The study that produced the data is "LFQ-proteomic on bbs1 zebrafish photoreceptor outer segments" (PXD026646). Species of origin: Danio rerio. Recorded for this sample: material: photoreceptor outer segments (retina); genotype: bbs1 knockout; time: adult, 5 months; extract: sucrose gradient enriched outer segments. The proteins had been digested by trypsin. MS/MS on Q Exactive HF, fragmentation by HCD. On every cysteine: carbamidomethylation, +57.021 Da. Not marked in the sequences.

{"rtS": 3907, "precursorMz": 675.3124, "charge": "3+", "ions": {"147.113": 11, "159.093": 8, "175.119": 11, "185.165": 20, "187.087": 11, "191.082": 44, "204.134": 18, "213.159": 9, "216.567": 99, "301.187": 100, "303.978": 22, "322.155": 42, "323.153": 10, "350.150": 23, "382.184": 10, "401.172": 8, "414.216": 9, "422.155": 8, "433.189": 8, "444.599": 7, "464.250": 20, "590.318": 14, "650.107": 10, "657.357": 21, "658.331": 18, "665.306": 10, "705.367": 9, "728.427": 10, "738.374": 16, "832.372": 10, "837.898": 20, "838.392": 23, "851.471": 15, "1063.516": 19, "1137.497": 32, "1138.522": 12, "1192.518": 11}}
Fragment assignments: y1+ +K at 147.113; y2+ +G at 204.134; y3+ +P at 301.187; y4+ +Y at 464.250; y12++ at 665.306; y15++ +VM(+15.99)V at 837.898; b2+ +YW at 350.150; b6+ at 832.372; a2+ at 322.155; int WVM(+15.99) at 433.189; Imm-W at 159.093
Potential peptides:
1. YWVM(+15.99)VHDADADQLYPGK (prob. 90%)
Chemical formula: C92H130N22O28S
Calculated monoisotopic mass: 2022.9146 Da
Cleavages seen: 7 of 16
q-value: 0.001
Source protein: Prostaglandin E synthase 2 (ptges2, Q7ZUC7)
Position in protein: 212-228
Taxon: Danio rerio
Measured neutral mass: 2022.915 Da
Residues whose order the peaks leave open: Y1-W2, V3-V5, D7-L13